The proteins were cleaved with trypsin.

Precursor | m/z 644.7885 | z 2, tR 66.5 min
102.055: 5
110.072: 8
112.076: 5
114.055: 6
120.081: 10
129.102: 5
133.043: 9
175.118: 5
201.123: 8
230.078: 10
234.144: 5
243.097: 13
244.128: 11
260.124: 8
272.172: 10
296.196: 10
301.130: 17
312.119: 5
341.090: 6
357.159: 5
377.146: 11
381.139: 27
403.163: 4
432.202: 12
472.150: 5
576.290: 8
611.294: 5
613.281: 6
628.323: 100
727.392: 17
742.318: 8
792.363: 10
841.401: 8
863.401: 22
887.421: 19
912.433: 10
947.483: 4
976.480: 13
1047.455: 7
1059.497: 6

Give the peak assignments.
y2+ +SK (234.144) | y5+ +SYE (613.281) | y6+ +E (742.318) | y7+ +V (841.401) | y8+ +A (912.433) | y9+ +F (1059.497) | b2+ +ND (230.078) | b3+ +F (377.146) | y1-H2O+ (129.102) | immonium E (102.055) | immonium F (120.081)

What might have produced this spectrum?
NDFAVESYESK (prob. 99%)
Probably co-isolated: LSIIATDHTYR [z=2] - y1+ (175.118) | b2+ (201.123) | y4+ (576.290) | y6+ (792.363) | y7+ (863.401) | y8+ (976.480)